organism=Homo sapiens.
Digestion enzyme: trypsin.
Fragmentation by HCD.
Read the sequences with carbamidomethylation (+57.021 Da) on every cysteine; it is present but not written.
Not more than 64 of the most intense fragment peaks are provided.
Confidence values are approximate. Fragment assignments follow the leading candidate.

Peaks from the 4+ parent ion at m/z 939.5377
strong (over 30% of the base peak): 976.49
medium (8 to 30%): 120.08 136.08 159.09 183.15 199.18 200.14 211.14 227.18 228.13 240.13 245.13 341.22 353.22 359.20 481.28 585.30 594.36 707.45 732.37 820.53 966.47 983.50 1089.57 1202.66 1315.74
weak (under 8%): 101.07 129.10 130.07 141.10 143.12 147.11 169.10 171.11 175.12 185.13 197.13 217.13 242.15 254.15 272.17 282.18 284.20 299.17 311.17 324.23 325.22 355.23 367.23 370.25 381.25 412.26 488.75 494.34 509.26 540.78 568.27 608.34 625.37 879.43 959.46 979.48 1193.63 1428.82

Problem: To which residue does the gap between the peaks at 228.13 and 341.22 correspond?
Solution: The distance between the peaks is 113.09, which fits the residue mass of leucine or isoleucine (L/I), 113.08.

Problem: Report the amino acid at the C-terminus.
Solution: Arginine (R)

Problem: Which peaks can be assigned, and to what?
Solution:
y(1) +R: 175.12
y(2) +P: 272.17
y(3) +S: 359.20
y(5) +PE: 585.30
y(6) +F: 732.37
y(7) +F: 879.43
y(8) +P: 976.49
y(8)^2: 488.75
y(9) +L: 1089.57
y(10) +L: 1202.66
y(11) +L: 1315.74
y(12) +L: 1428.82
b(2) +NL: 228.13
b(3) +L: 341.22
b(4) +A: 412.26
b(6) +NV: 625.37
b(9) +DGW: 983.50
b(11) +PI: 1193.63
y(5)-NH3: 568.27
y(8)-NH3: 959.46
b(6)-NH3: 608.34
b(9)-NH3: 966.47
a(2): 200.14
int(PA-CO): 141.10
int(LG-CO): 143.12
int(PA): 169.10
int(LG): 171.11
int(PI-CO): 183.15
int(LA): 185.13
int(VP): 197.13
int(LL-CO): 199.18
int(PI): 211.14
int(PF-CO): 217.13
int(LL): 227.18
int(PAA): 240.13
int(LQ): 242.15
int(PF): 245.13
int(GVP): 254.15
int(LLG): 284.20
int(LAN): 299.17
int(PIL): 324.23
int(PAAL): 353.22
int(LQL): 355.23
int(PAALQ): 481.28
int(PILLG): 494.34
int(PAALQL): 594.36
immonium Q: 101.07
immonium F: 120.08
immonium W: 159.09

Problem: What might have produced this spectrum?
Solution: {"NLLANVDGWPILLGLTGVPAALQLLLLPFFPESPR": "99%"}

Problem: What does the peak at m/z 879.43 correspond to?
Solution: At m/z 879.43 the ion is y(7), which denotes the last 7 residues (FFPESPR), charge 1+.

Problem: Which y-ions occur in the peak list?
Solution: y1, y2, y3, y5, y6, y7, y8, y9, y10, y11 and y12.

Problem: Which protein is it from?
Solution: Solute carrier family 2, facilitated glucose transporter member 5 (SLC2A5, P22732), residues 184 to 218.

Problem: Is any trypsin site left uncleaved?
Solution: No.